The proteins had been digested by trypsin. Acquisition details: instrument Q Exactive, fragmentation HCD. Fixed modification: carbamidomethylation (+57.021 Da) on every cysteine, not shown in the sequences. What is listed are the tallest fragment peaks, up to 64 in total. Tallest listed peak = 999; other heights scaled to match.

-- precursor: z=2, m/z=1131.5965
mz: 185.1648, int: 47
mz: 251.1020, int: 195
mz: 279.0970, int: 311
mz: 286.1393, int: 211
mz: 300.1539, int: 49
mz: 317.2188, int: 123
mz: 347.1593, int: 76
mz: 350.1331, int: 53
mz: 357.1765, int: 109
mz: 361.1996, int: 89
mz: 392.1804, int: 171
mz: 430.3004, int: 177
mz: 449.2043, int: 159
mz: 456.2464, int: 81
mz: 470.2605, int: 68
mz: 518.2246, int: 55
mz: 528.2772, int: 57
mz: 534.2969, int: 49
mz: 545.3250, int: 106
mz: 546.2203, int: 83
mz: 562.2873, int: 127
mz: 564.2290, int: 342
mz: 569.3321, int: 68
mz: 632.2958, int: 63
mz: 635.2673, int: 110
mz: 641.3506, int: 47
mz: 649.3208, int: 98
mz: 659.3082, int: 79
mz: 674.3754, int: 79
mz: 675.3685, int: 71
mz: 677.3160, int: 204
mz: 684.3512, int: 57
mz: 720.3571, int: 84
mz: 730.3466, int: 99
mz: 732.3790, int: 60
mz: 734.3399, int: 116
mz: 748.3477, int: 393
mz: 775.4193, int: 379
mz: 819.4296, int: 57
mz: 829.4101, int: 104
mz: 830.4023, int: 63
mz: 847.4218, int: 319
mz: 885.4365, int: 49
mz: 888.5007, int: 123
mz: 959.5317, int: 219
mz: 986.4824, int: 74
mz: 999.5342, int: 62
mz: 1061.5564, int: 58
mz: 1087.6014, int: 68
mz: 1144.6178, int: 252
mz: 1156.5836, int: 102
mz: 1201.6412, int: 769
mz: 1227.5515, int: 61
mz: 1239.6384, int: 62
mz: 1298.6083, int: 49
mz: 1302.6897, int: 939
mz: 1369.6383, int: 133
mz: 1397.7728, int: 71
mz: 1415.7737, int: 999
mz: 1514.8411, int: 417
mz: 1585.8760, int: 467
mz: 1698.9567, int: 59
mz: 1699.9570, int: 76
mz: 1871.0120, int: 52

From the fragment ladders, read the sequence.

From precursor m/z 1131.5965 and charge 2+, the neutral mass comes to 2261.178 Da.

With water plus a proton (19.018) as the starting point, the y ladder from the C-terminus reads:
y? 317.2188: +298.2010 = a stretch of undetermined residues
y? 430.3004: +113.0816 = L/I
y? 545.3250: +115.0246 = D
y? 674.3754: +129.0504 = E
y? 775.4193: +101.0439 = T
y? 888.5007: +113.0814 = L/I
y? 959.5317: +71.0310 = A
y? 1087.6014: +128.0697 = Q
y? 1144.6178: +57.0164 = G
y? 1201.6412: +57.0234 = G
y? 1302.6897: +101.0485 = T
y? 1415.7737: +113.0840 = L/I
y? 1514.8411: +99.0674 = V
y? 1585.8760: +71.0349 = A
y? 1698.9567: +113.0807 = L/I
y? 1871.0120: +172.0553 = a mass that would fit D + G
Beyond the last y ion, up to the whole peptide (MH+): 391.17 = a stretch of undetermined residues

For the b series, read from the N-terminus and start from a proton (1.007):
b2 279.0970: +278.0897 = a mass that would fit D + Y, or F + M, or M + M(+15.99)
b3 392.1804: +113.0834 = L/I
b4 449.2043: +57.0239 = G
b5 564.2290: +115.0247 = D
b6 677.3160: +113.0870 = L/I
b7 748.3477: +71.0317 = A
b8 847.4218: +99.0741 = V
b10 1061.5564: +214.1346 = a mass that would fit L/I + T

These singly charged ions give only part of the sequence: <278.0897>LGDLAVLTGGQALTEDL<298.2010>. Each L may be isoleucine.

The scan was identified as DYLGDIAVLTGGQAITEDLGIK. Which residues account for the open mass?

278.0897 = DY (calculated 278.090)
298.2010 = GIK (calculated 298.200)
Whole peptide: calculated 2261.179 Da, measured 2261.178.

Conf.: firm
Labelled peaks:
y14 1415.77
y13 1302.69
y12 1201.64
y16 1585.88
y15 1514.84
b7 748.35
y7 775.42
b5 564.23
b8 847.42
b2 279.10
y11 1144.62
y9 959.53
int(LGD) 286.14
b6 677.32
a2 251.10
y4 430.30
b3 392.18
b4 449.20
y3 317.22
y8 888.50
int(GDIA) 357.18
y5 545.33
b8-H2O 829.41
b7-H2O 730.35
a6 649.32
a7 720.36
b5-H2O 546.22
b6-H2O 659.31
y6 674.38
y17 M+1 1699.96
y14-H2O 1397.77
y10 1087.60
y17 1698.96
b10 1061.56
a8 819.43
y19 1871.01
int(DIA) 300.15